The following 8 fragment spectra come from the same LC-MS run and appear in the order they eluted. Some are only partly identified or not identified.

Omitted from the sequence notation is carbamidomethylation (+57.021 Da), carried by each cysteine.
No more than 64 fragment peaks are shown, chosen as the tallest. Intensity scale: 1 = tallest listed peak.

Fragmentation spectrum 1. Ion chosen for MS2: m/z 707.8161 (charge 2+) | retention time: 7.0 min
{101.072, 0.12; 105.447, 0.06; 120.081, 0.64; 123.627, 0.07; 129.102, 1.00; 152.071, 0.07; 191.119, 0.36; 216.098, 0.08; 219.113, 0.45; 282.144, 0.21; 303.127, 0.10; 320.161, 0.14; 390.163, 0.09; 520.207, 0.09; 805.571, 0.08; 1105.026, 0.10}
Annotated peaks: 129.102: y1-H2O, 520.207: y8-H2O^2
Candidate: KNNCDYPDPYK via the M+1 peak
Chance of being right: 0.55
Competing matches: n/a

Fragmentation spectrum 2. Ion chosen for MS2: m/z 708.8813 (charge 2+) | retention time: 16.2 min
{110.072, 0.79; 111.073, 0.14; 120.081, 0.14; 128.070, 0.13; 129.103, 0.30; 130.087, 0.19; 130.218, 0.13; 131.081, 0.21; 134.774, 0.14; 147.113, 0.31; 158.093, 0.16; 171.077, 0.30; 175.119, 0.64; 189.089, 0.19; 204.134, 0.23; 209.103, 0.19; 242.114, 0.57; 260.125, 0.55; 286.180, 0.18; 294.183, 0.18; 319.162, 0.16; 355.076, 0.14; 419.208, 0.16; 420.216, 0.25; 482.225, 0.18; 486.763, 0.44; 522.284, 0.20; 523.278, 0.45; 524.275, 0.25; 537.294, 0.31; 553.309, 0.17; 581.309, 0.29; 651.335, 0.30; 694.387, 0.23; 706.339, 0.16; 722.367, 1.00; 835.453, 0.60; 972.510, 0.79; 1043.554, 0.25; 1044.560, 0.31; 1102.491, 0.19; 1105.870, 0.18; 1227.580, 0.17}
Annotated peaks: 722.367: y7, 972.510: y9, 110.072: immonium H, 175.119: y1, 835.453: y8, 242.114: b3-H2O, 260.125: b3, 486.763: y9^2, 1044.560: y10 iso1, 537.294: y5, 171.077: b2-H2O, 651.335: y6, 581.309: b6, 1043.554: y10, 694.387: b7, 522.284: y10^2, 189.089: b2, 209.103: int(AH), 286.180: int(TAL), 553.309: a6, 158.093: y1-NH3
Candidate: STALAHLANGPHAR via the M+1 peak
Chance of being right: 0.99
Competing matches: n/a

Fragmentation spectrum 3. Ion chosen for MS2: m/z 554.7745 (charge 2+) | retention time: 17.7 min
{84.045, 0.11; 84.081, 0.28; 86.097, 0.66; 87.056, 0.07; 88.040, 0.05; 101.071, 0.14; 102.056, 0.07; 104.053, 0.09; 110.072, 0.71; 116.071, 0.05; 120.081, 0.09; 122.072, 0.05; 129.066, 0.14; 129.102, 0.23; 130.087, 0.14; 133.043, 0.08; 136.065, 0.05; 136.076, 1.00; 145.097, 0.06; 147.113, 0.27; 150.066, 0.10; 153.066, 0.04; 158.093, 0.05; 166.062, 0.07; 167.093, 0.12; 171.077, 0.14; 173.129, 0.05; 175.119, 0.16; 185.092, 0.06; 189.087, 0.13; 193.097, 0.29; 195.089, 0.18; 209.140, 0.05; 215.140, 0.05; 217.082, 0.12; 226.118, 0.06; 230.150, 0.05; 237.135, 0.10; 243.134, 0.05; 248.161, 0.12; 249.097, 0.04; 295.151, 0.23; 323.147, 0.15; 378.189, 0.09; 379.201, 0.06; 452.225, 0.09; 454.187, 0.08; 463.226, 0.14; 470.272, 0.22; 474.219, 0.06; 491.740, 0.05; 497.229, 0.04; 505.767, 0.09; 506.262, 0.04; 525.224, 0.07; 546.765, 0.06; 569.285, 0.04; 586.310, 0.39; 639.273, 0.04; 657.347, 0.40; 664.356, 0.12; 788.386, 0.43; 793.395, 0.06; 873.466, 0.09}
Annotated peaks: 110.072: immonium H, 86.097: immonium L/I, 470.272: y4, 175.119: y1, 664.356: y6, 84.045: immonium E-H2O, 102.056: immonium E, 793.395: y7, 158.093: y1-NH3, 88.040: immonium D, 639.273: b6
Candidate: SDIEGHPTPR
Chance of being right: 0.55
Competing matches: n/a

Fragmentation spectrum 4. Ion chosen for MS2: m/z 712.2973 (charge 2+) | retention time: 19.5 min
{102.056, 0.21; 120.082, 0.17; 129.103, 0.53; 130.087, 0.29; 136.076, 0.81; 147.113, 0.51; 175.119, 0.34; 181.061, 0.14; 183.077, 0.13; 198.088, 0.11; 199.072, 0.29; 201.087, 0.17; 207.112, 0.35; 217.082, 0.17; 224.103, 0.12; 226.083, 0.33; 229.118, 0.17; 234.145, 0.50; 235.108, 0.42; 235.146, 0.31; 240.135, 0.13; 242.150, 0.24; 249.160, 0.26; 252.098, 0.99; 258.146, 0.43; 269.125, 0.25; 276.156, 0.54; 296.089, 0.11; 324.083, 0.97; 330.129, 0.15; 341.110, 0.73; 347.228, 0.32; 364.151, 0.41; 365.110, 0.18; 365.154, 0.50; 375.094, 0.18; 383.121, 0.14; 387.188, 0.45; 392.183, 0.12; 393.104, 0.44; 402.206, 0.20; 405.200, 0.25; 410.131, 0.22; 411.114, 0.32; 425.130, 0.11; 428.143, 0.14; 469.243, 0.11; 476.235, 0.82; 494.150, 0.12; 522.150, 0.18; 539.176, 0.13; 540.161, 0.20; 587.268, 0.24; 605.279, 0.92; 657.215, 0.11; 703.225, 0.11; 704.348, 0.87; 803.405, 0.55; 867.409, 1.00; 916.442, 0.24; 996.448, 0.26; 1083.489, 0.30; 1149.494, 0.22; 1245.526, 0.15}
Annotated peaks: 867.409: y7, 324.083: b3-NH3, 605.279: y5, 704.348: y6, 476.235: y4, 136.076: immonium Y, 341.110: b3, 276.156: y2, 129.103: y1-H2O, 147.113: y1, 387.188: y3-H2O, 258.146: y2-H2O, 226.083: b2, 411.114: b4-NH3, 1083.489: y9, 130.087: y1-NH3, 199.072: int(SE-H2O), 996.448: y8, 405.200: y3, 587.268: y5-H2O, 410.131: b4-H2O, 102.056: immonium E, 540.161: b5-NH3, 229.118: int(VE), 217.082: int(SE), 201.087: int(EA), 330.129: int(EAE), 428.143: b4, 183.077: int(EA-H2O), 539.176: b5-H2O, 392.183: int(EYV), 703.225: b6-NH3, 198.088: a2
Candidate: N[-17.0265]QDSEYVEAEEK
Chance of being right: 0.50
Competing matches: NQ[-17.0265]DSEYVEAEEK (confidence 0.20)
The site of the modification is ambiguous.

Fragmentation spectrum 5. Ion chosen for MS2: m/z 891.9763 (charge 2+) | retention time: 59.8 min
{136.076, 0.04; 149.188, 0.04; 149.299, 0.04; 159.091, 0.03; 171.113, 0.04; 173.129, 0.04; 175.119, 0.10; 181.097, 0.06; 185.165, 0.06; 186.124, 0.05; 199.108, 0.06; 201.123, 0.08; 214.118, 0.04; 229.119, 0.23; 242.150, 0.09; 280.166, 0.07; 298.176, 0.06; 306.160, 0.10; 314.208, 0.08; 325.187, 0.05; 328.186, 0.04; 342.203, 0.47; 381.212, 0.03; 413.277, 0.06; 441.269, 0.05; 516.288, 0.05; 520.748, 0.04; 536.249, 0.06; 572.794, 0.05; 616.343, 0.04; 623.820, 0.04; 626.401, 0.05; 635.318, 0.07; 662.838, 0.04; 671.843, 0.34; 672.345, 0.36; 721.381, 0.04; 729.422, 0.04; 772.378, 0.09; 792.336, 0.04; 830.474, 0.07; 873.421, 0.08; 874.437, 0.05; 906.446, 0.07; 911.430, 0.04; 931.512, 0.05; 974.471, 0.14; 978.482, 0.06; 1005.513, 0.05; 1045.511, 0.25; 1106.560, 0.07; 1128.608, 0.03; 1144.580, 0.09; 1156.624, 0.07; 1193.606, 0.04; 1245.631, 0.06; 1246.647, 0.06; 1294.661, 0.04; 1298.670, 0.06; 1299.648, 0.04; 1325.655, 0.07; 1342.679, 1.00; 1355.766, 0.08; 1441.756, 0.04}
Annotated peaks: 1342.679: y12, 342.203: b3, 672.345: y12^2 iso1, 671.843: y12^2, 1045.511: y9, 229.119: b2, 974.471: y8, 306.160: y2, 175.119: y1, 772.378: y6, 1144.580: y10, 201.123: a2, 314.208: a3, 873.421: y7, 635.318: y5, 280.166: int(VPT-H2O), 1325.655: y12-NH3, 199.108: int(PT), 413.277: a4, 536.249: y4, 181.097: int(PT-H2O), 298.176: int(VPT), 1245.631: y11, 441.269: b4, 572.794: y10^2, 328.186: int(DIV), 171.113: int(VA), 721.381: y13^2, 1441.756: y13, 662.838: y12-H2O^2
Candidate: LDIVPTVATTHVTEMR
Chance of being right: 0.99
Competing matches: n/a

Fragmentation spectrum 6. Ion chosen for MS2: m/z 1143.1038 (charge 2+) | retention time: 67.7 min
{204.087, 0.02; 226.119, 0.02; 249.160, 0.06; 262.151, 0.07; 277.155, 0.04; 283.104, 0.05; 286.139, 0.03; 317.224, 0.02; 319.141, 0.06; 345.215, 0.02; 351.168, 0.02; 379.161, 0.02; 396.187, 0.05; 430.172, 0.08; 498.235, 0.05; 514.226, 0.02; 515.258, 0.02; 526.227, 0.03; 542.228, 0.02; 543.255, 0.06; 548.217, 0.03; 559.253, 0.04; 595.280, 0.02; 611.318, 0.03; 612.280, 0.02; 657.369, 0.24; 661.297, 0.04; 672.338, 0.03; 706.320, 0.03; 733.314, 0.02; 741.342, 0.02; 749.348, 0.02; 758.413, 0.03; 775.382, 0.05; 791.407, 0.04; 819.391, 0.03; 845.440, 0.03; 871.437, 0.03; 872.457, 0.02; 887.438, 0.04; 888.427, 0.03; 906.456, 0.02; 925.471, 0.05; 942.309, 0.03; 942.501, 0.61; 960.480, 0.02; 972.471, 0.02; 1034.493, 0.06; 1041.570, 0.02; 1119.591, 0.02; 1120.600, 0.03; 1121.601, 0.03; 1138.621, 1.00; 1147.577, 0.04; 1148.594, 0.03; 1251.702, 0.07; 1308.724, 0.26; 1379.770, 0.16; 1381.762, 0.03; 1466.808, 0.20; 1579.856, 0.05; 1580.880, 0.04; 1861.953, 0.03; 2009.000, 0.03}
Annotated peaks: 1138.621: y11, 942.501: y9, 1308.724: y13, 657.369: y6, 1466.808: y15, 1379.770: y14, 430.172: int(FNGQ[-17.0265]), 1251.702: y12, 262.151: y2, 319.141: int(FNG), 249.160: a2, 1034.493: b10, 1579.856: y16, 396.187: int(NGQ[-17.0265]L), 283.104: int(NGQ[-17.0265]), 925.471: y9-NH3, 791.407: a7, 1147.577: b11, 277.155: b2, 1121.601: y11-NH3, 706.320: b6, 1861.953: y19, 845.440: y8, 758.413: y7, 286.139: int(PST), 1120.600: y11-H2O, 819.391: b7, 888.427: b8-H2O, 1041.570: y10, 595.280: b5, 226.119: int(PQ)
Candidate: YLFNGQ[-17.0265]LSAGLPVPSTPQGISR
Chance of being right: 0.55
Competing matches: YLFN[-17.0265]GQLSAGLPVPSTPQGISR (confidence 0.20)
The site of the modification is ambiguous.

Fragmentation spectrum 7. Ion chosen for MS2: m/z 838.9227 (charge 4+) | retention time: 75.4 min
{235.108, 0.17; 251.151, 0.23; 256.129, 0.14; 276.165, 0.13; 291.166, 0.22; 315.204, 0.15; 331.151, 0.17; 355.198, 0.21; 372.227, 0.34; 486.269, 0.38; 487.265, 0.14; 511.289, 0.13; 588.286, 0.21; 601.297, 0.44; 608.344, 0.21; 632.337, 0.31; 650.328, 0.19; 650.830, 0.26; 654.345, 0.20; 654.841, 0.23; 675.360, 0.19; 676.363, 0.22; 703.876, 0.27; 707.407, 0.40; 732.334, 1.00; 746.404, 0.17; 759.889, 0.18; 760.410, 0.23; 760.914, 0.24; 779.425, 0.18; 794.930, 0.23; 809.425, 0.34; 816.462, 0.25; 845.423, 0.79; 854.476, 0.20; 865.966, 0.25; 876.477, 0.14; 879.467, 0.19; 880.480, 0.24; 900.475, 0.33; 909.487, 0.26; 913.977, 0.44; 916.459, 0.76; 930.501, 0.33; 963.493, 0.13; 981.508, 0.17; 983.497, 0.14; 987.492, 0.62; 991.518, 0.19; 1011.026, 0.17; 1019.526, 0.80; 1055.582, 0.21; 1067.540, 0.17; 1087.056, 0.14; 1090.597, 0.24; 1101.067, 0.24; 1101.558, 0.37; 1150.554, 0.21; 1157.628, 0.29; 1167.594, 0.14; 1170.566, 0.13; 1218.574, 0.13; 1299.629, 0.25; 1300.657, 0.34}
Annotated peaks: 732.334: y7, 1019.526: b19^2, 845.423: y8, 916.459: y9, 987.492: y10, 601.297: y6, 486.269: y5, 372.227: y4, 809.425: b7, 900.475: b17-H2O^2, 909.487: b17^2, 865.966: b16^2, 1101.067: b20^2, 880.480: b8, 251.151: int(HL), 1150.554: y11, 355.198: y4-NH3, 759.889: b14^2, 981.508: b9, 331.151: b3-H2O, 1011.026: b19-NH3^2, 235.108: int(YA), 315.204: y3, 963.493: b9-H2O
Candidate: NPHLFTVATLTGHEVLSYGYYAAIMDNGPAK via the M+2 peak
Chance of being right: 0.99
Competing matches: n/a

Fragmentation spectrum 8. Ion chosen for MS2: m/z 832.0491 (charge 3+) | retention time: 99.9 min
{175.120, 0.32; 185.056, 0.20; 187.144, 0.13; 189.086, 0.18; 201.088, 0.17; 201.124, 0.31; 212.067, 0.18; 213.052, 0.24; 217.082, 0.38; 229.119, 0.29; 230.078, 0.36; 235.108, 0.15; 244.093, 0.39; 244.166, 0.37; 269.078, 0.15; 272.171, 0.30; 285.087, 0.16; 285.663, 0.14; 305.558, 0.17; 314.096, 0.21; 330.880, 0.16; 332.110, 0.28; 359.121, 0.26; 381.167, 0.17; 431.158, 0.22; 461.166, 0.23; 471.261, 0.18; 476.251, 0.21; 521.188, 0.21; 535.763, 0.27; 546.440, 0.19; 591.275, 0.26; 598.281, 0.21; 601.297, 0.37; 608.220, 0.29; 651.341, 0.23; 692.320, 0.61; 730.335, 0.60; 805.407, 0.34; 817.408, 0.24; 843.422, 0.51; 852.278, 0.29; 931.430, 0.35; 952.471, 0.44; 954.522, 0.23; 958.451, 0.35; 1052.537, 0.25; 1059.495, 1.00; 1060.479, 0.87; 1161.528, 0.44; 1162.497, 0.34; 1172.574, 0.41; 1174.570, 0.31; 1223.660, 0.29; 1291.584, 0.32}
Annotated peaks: 1059.495: y9, 730.335: y6, 843.422: y7, 1172.574: y10, 217.082: b2, 601.297: y5, 244.166: y2, 958.451: y8, 852.278: b7, 608.220: b5, 332.110: b3, 461.166: b4-H2O, 521.188: int(EDFE), 314.096: b3-H2O, 189.086: a2
Candidate: SEDFEEDIDQIITDLEENNPK via the M+1 peak
Chance of being right: 0.99
Competing matches: n/a

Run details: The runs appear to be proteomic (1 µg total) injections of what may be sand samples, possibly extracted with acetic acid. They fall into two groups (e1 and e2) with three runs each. Protease used: trypsin. The peptide ions were fragmented by HCD.